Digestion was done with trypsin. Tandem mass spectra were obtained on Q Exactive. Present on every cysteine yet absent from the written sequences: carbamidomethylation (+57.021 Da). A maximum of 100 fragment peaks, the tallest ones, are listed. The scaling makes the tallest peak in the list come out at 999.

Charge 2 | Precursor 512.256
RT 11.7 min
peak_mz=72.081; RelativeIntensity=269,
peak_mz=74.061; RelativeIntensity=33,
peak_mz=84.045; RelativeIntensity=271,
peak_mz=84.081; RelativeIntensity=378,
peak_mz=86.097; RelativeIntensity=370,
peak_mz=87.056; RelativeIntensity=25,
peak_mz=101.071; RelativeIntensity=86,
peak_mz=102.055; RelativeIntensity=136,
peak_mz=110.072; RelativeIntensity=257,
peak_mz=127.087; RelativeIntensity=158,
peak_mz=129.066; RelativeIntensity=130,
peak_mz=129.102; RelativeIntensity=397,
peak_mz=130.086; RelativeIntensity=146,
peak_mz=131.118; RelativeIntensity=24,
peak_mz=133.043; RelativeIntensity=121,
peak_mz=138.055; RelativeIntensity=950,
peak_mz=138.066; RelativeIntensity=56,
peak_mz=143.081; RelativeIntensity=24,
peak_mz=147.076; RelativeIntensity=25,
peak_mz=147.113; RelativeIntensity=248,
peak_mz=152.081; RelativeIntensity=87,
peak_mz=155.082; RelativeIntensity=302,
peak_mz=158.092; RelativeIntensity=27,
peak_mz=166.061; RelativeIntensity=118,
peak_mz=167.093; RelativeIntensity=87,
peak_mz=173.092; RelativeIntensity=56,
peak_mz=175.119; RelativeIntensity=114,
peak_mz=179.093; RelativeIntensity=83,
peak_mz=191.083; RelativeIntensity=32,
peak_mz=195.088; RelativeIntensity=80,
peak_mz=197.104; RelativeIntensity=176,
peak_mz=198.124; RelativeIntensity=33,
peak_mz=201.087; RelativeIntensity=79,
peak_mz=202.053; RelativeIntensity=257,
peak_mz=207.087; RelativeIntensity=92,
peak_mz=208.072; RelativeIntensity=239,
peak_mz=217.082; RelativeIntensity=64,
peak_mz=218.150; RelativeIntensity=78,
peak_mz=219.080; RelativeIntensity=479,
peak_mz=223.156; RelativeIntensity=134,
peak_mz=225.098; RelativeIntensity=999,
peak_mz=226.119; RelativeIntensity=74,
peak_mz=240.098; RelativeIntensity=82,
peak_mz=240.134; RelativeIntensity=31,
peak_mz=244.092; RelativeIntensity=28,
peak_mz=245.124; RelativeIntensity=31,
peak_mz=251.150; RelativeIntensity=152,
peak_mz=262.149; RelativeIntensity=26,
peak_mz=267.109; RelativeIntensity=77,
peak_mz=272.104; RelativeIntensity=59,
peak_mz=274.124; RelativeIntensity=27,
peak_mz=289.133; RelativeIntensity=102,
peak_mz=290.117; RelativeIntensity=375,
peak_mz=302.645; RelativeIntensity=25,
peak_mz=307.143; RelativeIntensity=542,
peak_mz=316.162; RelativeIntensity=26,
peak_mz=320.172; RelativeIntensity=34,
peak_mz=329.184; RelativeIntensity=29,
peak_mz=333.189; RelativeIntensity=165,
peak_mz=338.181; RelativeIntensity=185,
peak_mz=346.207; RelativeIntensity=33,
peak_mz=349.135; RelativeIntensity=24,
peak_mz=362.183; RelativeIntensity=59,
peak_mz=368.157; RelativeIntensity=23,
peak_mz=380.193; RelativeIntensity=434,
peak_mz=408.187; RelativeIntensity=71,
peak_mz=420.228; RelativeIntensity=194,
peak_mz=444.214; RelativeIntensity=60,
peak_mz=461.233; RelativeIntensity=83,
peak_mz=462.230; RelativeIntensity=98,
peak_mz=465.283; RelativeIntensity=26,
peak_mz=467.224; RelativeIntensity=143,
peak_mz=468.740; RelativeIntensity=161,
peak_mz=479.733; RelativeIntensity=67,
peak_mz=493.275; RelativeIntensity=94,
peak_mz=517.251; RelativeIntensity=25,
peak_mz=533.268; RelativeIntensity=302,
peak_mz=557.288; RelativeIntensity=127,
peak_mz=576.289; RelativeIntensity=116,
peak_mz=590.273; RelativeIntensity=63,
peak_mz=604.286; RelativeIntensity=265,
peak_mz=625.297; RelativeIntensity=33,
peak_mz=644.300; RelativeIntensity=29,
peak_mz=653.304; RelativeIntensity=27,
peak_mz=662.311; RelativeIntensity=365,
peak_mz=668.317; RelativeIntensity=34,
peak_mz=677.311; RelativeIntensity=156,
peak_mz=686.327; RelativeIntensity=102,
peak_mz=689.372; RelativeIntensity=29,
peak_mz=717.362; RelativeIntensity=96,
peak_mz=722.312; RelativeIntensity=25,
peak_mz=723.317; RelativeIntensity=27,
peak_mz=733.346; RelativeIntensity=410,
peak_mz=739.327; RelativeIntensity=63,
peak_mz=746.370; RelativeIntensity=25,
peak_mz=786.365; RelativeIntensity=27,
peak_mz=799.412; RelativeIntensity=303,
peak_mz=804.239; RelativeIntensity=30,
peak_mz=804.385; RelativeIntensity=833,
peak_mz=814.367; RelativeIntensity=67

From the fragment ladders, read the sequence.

Precursor m/z 512.256, charge 2+, neutral mass 1022.497 Da.

y ions: C-terminus first, starting mass water plus a proton (19.018):
y1 147.113: +128.095 = K
y2 307.143: +160.030 = C(+57.02)
y3 420.228: +113.085 = L/I
y4 557.288: +137.060 = H
y5 686.327: +129.039 = E
y6 799.412: +113.085 = L/I
Beyond the last y ion, up to the whole peptide (MH+): 224.09 = a gap that fits H + S (order open)

Reading from the N-terminal end, the b series starts at a proton (1.007):
b2 225.098: +224.091 = a gap that fits H + S (order open)
b3 338.181: +113.083 = L/I
b4 467.224: +129.043 = E
b5 604.286: +137.062 = H
b6 717.362: +113.076 = L/I
Gap between the last b ion and the whole peptide (MH+, less water): 288.13 = a gap that fits C(+57.02) + K (order open)

That gives (224.091 Da)LEHLCK; these steps do not settle the rest. Each L may be isoleucine.

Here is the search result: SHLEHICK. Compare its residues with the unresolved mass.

SH accounts for the 224.091 gap (calc. 224.091).
The peptide's calculated mass is 1022.497 Da.

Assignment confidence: very strong
Marked peaks: 147.113 = y1; 307.143 = y2; 420.228 = y3; 557.288 = y4; 686.327 = y5; 799.412 = y6; 468.740 = y7++; 225.098 = b2; 338.181 = b3; 467.224 = b4; 604.286 = b5; 302.645 = b5++; 717.362 = b6; 129.102 = y1-H2O; 130.086 = y1-NH3; 289.133 = y2-H2O; 290.117 = y2-NH3; 668.317 = y5-H2O; 207.087 = b2-H2O; 320.172 = b3-H2O; 197.104 = a2; 576.289 = a5; 689.372 = a6; 362.183 = int HLE-H2O; 380.193 = int HLE; 493.275 = int LEHI; 517.251 = int HLEH; 84.045 = E-H2O immonium; 84.081 = K-NH3 immonium; 86.097 = L/I immonium; 102.055 = E immonium; 110.072 = H immonium; 133.043 = C(cam) immonium